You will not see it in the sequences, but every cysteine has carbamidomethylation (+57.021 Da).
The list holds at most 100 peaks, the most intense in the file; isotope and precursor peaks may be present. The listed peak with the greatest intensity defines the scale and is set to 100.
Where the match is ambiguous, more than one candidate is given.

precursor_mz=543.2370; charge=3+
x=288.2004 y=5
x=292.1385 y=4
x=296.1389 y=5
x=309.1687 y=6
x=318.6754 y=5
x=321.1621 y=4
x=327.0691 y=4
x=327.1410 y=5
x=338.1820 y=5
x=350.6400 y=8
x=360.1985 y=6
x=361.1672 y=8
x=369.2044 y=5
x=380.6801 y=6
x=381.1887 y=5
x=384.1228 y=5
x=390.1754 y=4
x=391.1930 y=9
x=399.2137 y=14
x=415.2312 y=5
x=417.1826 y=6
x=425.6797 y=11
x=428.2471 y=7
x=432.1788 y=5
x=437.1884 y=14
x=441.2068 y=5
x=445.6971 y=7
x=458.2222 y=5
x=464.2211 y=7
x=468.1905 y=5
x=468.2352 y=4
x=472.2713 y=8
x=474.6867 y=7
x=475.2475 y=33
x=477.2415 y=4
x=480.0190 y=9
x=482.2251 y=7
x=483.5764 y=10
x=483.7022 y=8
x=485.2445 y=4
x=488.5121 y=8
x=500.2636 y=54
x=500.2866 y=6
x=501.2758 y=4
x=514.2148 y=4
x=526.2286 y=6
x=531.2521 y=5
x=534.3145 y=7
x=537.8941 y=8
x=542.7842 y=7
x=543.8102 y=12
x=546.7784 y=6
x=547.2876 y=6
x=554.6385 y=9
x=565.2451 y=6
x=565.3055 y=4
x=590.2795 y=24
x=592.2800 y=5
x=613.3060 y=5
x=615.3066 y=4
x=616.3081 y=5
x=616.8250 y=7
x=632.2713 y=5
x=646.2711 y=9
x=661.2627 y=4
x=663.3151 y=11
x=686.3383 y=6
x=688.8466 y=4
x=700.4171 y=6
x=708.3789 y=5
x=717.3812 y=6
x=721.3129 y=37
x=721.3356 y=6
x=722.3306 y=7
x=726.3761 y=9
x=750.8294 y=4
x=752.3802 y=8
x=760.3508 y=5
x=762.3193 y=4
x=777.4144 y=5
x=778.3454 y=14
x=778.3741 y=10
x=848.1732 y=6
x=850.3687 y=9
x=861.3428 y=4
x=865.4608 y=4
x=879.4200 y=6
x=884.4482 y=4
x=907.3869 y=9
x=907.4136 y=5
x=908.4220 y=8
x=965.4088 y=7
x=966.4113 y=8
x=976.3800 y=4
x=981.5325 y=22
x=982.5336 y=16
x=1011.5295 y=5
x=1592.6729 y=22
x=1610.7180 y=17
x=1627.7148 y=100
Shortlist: {"QRNTYDEMDHYR": "near certain"}
Modified residues: none
Formula: C67H98N22O24S
Theoretical neutral mass: 1626.6845 Da
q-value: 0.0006
Precursor neutral mass: 1626.689 Da
Matched peaks:
321.1621,y2-NH3
338.1820,y2
380.6801,b6-H2O 2+
399.2137,b3
425.6797,y6 2+
458.2222,y3-NH3
474.6867,y7-NH3 2+
475.2475,y3
500.2636,b4
590.2795,y4
663.3151,b5
721.3129,y5
760.3508,b6-H2O
778.3454,b6
850.3687,y6
907.3869,b7

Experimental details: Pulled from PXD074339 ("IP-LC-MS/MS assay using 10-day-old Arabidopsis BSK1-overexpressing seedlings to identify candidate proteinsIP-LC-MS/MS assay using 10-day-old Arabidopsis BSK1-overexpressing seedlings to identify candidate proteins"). The sample comes from Arabidopsis thaliana. Sample details: material: seedlings; time: 10 days; extract: anti-GFP immunoprecipitation. The sample was digested using trypsin. The instrument was timsTOF Pro, and the fragmentation method was CID.